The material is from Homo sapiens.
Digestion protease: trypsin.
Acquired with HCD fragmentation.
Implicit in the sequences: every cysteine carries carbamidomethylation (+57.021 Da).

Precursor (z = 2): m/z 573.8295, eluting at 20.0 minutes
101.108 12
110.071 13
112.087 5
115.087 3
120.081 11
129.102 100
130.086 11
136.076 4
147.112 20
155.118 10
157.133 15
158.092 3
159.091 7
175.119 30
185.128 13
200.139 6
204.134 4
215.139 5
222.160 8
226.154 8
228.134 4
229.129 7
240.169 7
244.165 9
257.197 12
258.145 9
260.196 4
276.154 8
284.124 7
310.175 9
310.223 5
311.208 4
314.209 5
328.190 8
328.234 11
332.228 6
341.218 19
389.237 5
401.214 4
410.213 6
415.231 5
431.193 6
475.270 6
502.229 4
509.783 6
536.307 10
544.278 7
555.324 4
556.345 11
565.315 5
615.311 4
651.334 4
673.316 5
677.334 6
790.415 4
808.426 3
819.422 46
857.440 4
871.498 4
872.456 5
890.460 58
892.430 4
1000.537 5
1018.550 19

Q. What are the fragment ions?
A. y1 at 147.11; y2 at 276.15; y3 at 389.24; y4 at 536.31; y5 at 651.33; y7 at 819.42; y7 2+ at 410.21; y8 at 890.46; y9 at 1018.55; y9 2+ at 509.78; b2 at 257.20; b3 at 328.23; b8 at 871.50; b9 at 1000.54; y1-H2O at 129.10; y1-NH3 at 130.09; y2-H2O at 258.15; y7-H2O 2+ at 401.21; y8-H2O at 872.46; b2-NH3 at 240.17; b3-H2O at 310.22; b3-NH3 at 311.21; a1 at 101.11; precursor-NH3 2+ at 565.32; internal KA at 200.14; internal PAD at 284.12; internal PADF at 431.19; internal PADFL at 544.28; internal PADFLE at 673.32; imm F at 120.08

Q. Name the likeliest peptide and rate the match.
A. KKAPADFLEK
ID confidence: 99%

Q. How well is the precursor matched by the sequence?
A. The error is 0.0 ppm, given a calculated m/z of 573.8295.

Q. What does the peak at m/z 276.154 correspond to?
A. m/z 276.154 corresponds to y2, i.e. the last 2 residues (EK), charge 1+.

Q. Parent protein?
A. Testis-specific serine/threonine-protein kinase 1 (TSSK1B, Q9BXA7), residues 46 to 55.